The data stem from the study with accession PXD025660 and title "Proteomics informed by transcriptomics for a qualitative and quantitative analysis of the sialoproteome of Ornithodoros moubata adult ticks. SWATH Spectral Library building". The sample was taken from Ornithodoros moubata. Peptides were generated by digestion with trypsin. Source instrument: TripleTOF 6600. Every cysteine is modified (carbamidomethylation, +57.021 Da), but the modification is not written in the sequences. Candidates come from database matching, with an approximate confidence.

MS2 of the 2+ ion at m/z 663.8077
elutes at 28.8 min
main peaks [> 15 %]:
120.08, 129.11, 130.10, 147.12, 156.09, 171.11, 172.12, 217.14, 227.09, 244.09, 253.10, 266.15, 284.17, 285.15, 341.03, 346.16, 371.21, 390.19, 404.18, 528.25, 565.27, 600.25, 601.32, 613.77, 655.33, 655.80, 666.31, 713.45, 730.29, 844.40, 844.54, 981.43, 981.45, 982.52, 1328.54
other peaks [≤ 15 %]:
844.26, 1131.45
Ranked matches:
#1 TPFHDQETSHK [probable]
Mods: none | Chemical formula: C57H83N17O20 | Monoisotopic mass: 1325.6000 Da | Mass error: +0.6 ppm | Matched intensity: 21% | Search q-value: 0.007 | Source protein: Heme lipoprotein (A0A1Z5LBS2) | Precursor neutral mass: 1325.601 Da
Ion assignments:
- imm(F), 120.08
- a(2), 171.11
- y(2), 284.17
- y(3), 371.21
- y(7), 844.40
- y(8), 981.43